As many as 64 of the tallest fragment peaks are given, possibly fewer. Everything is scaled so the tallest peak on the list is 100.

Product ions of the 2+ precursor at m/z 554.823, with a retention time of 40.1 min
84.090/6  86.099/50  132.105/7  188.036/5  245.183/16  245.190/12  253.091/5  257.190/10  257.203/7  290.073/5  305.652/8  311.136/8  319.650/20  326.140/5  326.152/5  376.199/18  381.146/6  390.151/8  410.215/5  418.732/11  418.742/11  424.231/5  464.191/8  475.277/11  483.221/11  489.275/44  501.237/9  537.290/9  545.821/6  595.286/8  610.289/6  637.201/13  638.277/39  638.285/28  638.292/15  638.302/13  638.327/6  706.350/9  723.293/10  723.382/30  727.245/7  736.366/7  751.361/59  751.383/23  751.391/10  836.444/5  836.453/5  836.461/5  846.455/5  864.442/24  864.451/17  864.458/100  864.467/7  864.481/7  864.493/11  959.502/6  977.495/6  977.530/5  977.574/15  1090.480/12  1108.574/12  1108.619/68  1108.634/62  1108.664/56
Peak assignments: 245.183 -> y2 | 501.237 -> b4 | 638.292 -> b5 | 319.650 -> b5 2+ | 751.383 -> b6 | 864.458 -> b7 | 977.530 -> b8 | 489.275 -> b8 2+ | 483.221 -> b4-H2O | 311.136 -> b5-NH3 2+ | 846.455 -> b7-H2O | 723.382 -> a6 | 836.461 -> a7 | 545.821 -> p-H2O 2+ | 1108.634 -> p | 86.099 -> immonium L/I
Best hit: KEQDHIIII (strong, 95%)
Theoretical neutral mass: 1107.6288 Da
Protein: Gamma-adducin (ADD3, Q9UEY8)
Position in protein: 167-175

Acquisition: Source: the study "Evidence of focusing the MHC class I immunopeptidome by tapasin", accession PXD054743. Source organism: Homo sapiens. The sample: strain: LCL 721.220; material: B-lymphoblast cell line; genotype: HLA-B*44:05 with tapasin; extract: MHC class I immunoaffinity purified peptides, acid eluted; fraction: 1. Protease digestion: not performed. Data were collected on TripleTOF 5600.